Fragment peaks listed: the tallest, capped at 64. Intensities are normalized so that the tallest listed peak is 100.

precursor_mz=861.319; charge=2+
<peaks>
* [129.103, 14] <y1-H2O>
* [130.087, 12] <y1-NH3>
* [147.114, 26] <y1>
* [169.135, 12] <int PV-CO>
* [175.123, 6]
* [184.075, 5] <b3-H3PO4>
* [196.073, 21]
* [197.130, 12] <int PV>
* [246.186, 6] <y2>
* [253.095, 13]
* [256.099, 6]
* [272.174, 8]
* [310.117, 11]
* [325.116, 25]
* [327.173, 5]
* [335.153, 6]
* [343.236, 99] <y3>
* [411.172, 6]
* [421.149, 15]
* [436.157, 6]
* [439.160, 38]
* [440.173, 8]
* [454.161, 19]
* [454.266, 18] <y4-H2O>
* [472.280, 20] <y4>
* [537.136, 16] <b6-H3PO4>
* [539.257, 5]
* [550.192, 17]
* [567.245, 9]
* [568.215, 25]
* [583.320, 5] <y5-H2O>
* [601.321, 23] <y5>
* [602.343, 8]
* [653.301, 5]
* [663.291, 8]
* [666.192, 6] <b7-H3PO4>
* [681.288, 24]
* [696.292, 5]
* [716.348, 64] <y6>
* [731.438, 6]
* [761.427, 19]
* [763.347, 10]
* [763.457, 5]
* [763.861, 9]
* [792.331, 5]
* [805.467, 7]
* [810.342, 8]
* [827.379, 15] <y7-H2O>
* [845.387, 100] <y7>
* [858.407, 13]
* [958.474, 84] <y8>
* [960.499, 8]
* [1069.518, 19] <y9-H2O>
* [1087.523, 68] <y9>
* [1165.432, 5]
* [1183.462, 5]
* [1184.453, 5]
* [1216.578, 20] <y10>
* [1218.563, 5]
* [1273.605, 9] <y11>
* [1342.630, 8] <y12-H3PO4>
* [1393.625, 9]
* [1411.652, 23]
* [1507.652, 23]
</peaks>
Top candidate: GGS[Phospho]S[Phospho]GEELEDEEPVK
Probability correct: 99%
Other candidates: none in contention
Chemical formula: C63H102N16O36P2 | Monoisotopic mass: 1720.6118 Da | Bonds covered: 11 of 14 | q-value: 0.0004 | Protein's organism: Mus musculus | Precursor neutral mass: 1720.623 Da

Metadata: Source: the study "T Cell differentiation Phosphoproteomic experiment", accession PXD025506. Derived from Mus musculus. Experimental condition: strain: D10.G4.1 T cell line; material: CD4+ T cells; time: 10 min; medium: RPMI 1640 with 10% fetal bovine serum and IL-2; extract: Fe-NTA phosphopeptide enrichment of tryptic digest. Digestion was done with trypsin. Mass spectrometer: Q Exactive HF.